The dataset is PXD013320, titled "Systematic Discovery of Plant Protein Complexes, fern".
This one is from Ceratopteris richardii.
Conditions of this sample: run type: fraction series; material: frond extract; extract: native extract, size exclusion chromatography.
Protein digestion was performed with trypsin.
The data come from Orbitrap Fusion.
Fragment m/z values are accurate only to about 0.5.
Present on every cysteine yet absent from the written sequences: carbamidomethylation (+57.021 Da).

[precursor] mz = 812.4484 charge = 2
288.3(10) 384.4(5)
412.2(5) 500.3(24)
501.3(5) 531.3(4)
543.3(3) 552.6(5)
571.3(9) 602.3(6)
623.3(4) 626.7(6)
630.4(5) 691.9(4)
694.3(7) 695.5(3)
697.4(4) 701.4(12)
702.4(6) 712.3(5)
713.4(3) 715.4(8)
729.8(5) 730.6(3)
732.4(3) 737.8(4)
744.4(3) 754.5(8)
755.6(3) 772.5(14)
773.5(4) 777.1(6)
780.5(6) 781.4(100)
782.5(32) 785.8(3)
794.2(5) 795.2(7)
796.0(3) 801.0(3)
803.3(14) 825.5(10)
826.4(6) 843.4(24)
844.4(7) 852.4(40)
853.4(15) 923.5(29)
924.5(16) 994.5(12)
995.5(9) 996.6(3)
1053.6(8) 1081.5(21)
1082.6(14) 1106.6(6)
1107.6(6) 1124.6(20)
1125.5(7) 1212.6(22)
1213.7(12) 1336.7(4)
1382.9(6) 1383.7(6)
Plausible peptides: {"LQGIMSAAAPLAPDLR": "99%"}
Elemental formula: C71H122N20O21S
Calculated monoisotopic mass: 1622.8814 Da
Intensity explained: 83%
Bond coverage: 10 of 15
Organism: Ceratopteris richardii
Neutral mass: 1622.882 Da
Peak labels:
y7+ 781.4
y8+ 852.4
y7+ isotope 782.5
y9+ 923.5
b9+ 843.4
y4+ 500.3
y12+ 1212.6
y11+ 1081.5
b12+ 1124.6
y9+ isotope 924.5
y8+ isotope 853.4
parent-H2O++ 803.3
y11+ isotope 1082.6
b8+ 772.5
y10+ 994.5
b7+ 701.4
y12+ isotope 1213.7
b9-H2O+ 825.5
y2+ 288.3
y5+ 571.3
y10+ isotope 995.5
b8-H2O+ 754.5
b11+ 1053.6
b12+ isotope 1125.5
b9+ isotope 844.4
b12-H2O+ 1106.6
a6+ 602.3
b7+ isotope 702.4
y14+ isotope 1383.7
y14+ 1382.9
y4+ isotope 501.3
b4+ 412.2
a4+ 384.4
b6+ 630.4
b8+ isotope 773.5
y14++ 691.9
b14+ 1336.7
b8-H2O+ isotope 755.6
a8+ 744.4
b5+ 543.3